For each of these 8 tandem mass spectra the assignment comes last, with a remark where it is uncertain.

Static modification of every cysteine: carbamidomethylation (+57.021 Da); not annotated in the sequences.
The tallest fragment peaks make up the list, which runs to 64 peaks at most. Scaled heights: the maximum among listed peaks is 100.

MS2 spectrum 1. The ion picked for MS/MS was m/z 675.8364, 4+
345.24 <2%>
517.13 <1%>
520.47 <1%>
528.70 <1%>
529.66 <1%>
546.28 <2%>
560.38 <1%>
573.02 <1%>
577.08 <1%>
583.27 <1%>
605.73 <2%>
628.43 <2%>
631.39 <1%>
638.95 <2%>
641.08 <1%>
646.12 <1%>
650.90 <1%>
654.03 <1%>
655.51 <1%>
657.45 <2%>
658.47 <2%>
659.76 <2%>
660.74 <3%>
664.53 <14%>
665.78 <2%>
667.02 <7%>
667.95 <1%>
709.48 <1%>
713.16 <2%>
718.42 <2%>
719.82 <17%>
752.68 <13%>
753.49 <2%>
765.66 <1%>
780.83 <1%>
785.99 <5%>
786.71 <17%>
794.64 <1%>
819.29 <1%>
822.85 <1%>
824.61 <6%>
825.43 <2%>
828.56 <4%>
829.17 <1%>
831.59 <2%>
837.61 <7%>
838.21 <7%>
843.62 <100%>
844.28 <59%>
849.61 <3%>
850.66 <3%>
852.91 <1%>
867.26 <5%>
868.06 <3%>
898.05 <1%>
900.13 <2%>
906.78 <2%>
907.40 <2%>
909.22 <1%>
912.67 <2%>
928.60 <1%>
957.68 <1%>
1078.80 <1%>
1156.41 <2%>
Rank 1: not identified

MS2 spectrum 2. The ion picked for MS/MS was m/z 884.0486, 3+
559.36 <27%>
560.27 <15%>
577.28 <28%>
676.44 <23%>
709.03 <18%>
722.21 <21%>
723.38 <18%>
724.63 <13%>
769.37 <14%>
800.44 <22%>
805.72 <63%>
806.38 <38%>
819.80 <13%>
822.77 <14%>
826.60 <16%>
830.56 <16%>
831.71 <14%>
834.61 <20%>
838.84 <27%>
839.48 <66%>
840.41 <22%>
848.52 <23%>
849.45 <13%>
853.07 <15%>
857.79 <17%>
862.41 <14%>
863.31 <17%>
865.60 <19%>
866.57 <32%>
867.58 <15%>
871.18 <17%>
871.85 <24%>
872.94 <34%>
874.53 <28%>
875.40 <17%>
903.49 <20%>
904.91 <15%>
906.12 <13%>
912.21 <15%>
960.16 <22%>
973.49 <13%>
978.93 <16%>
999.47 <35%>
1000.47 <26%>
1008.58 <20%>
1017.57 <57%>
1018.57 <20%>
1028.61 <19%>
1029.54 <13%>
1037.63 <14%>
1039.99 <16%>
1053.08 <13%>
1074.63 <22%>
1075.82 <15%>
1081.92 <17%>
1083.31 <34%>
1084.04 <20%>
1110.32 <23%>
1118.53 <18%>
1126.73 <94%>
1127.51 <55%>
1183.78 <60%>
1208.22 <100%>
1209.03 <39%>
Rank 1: none found

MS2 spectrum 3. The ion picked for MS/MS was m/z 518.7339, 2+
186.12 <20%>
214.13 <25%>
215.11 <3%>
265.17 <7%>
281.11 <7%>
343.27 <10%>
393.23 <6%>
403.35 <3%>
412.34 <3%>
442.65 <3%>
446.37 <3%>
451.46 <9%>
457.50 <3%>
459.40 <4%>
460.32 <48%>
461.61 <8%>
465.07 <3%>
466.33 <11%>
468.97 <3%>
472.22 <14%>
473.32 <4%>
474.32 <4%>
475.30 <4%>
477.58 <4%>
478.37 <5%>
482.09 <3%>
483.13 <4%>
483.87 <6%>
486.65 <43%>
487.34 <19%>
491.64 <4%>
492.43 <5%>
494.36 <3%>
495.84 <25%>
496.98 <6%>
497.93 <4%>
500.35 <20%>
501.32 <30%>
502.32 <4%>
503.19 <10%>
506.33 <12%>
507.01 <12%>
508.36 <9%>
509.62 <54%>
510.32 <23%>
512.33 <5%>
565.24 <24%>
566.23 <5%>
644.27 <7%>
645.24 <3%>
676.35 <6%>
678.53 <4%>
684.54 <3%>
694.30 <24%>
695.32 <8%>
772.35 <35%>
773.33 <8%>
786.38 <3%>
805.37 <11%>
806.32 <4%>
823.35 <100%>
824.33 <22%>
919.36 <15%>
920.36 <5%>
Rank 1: no reliable match

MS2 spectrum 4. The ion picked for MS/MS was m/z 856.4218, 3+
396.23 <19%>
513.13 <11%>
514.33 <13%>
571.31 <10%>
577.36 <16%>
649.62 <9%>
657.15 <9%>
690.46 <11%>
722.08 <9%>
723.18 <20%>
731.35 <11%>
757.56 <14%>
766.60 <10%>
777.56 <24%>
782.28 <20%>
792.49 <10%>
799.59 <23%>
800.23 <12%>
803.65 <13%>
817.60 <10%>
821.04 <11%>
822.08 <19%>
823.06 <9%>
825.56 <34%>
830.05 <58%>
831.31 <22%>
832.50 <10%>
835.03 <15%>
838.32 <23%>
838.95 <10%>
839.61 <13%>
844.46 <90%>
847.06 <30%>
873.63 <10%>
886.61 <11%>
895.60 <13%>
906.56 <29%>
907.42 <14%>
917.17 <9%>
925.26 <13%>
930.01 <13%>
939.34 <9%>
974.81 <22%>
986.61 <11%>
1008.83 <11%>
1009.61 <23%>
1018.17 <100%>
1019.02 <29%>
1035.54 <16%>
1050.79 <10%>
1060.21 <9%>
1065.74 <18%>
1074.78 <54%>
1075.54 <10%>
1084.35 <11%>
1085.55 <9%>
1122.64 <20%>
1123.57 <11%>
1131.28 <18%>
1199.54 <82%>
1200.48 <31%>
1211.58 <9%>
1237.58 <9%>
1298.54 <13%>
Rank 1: unassigned

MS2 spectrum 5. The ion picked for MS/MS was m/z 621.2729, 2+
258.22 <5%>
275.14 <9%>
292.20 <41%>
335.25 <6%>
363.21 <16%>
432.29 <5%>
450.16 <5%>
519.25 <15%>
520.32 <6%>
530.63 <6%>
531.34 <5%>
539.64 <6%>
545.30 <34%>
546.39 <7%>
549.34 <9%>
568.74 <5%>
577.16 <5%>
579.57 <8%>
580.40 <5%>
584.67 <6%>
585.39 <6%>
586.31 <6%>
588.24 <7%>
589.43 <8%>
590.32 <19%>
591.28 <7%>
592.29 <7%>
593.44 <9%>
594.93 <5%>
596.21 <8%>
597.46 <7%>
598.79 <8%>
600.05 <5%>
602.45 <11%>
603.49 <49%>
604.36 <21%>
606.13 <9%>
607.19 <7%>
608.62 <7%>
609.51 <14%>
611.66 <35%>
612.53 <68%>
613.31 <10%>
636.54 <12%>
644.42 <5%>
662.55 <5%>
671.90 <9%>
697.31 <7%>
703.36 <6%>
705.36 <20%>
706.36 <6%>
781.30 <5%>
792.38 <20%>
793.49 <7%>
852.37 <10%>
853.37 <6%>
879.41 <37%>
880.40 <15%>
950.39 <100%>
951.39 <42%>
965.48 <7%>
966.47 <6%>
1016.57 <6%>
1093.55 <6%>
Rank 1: YQASSCPICR (99%)
Mods: only the fixed ones
Ion assignments: 275.14 is b2-NH3, 292.20 is b2, 363.21 is b3, 432.29 is b4-H2O, 450.16 is b4, 519.25 is b5-H2O, 545.30 is y4, 546.39 is y4 13C, 612.53 is precursor-H2O^2, 697.31 is b6, 705.36 is y5, 706.36 is y5 13C, 792.38 is y6, 793.49 is y6 13C, 879.41 is y7, 880.40 is y7 13C, 950.39 is y8, 951.39 is y8 13C

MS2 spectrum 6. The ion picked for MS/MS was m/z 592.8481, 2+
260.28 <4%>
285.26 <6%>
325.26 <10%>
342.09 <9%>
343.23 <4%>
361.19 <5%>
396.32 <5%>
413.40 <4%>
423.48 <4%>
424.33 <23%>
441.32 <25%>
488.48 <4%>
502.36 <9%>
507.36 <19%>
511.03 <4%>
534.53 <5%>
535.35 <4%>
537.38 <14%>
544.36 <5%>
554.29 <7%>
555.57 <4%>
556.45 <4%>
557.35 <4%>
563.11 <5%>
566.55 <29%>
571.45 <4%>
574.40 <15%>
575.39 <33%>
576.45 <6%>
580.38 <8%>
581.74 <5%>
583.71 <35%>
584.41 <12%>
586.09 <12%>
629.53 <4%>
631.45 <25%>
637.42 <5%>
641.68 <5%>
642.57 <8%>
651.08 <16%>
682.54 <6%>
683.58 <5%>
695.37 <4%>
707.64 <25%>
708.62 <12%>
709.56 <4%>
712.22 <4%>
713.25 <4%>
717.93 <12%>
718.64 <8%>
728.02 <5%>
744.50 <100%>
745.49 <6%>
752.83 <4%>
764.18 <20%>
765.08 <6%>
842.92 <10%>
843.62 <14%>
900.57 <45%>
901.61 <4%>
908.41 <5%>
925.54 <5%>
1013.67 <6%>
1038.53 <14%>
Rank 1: DPEVLGVKSLK (95%)
Mods: none
Ion assignments: 260.28 is y2, 342.09 is b3, 441.32 is b4, 554.29 is b5, 557.35 is y5-NH3, 574.40 is y5, 583.71 is precursor-H2O^2, 631.45 is y6, 744.50 is y7, 745.49 is y7 13C, 843.62 is y8, 908.41 is b9-NH3, 925.54 is b9, 1038.53 is b10

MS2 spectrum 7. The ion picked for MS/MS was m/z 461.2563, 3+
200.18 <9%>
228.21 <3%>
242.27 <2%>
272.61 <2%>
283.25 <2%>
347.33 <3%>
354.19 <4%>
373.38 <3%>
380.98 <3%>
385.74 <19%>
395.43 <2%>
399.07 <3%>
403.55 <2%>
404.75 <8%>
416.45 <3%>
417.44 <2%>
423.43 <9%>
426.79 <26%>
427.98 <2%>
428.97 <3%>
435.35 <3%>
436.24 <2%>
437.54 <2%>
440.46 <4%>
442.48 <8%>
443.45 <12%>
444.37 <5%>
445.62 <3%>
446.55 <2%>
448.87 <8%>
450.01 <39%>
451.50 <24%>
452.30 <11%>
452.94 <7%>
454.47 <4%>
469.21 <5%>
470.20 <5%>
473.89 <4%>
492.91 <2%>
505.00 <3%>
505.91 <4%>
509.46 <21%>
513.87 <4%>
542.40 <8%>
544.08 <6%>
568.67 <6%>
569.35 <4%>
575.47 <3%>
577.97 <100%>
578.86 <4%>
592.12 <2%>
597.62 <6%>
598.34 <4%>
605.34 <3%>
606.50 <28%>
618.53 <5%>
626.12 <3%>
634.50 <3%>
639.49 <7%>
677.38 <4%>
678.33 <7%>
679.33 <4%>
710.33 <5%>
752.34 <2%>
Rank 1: NIHASVSEQIRK (95%)
Mods: none
Ion assignments: 200.18 is a2, 228.21 is b2, 385.74 is y10^3, 423.43 is y11^3, 509.46 is y9^2, 577.97 is y10^2

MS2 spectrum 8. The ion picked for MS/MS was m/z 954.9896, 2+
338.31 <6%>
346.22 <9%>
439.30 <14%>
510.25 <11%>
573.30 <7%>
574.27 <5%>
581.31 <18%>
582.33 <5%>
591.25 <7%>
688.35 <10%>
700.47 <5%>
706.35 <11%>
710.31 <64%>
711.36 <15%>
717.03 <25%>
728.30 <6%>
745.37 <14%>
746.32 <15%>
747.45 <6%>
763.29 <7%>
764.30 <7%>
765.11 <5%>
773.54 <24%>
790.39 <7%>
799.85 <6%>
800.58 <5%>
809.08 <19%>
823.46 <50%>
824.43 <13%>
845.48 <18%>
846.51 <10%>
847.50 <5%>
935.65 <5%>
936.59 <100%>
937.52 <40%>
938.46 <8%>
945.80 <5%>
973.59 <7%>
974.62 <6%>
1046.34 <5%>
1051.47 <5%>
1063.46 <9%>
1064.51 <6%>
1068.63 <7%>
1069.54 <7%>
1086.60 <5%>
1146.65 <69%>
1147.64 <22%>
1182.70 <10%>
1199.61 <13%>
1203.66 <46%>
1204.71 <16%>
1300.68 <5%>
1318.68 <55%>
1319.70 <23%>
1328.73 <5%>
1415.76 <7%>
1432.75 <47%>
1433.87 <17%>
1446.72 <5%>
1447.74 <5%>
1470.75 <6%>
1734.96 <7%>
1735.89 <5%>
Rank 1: unassigned

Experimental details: The sample comes from Magallana gigas. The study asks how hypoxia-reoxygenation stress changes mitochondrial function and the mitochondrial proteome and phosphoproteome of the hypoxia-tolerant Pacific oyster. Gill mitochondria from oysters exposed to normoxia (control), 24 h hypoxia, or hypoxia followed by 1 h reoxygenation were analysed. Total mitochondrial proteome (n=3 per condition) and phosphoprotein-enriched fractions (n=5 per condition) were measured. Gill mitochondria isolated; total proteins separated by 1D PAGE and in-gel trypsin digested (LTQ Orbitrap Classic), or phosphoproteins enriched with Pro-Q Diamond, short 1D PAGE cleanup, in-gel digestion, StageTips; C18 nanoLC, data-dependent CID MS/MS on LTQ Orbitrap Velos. Sample conditions: material: gill mitochondria; extract: phosphoprotein-enriched mitochondrial proteins. The digesting enzyme was trypsin. Expect fragment mass errors of up to 0.5 m/z.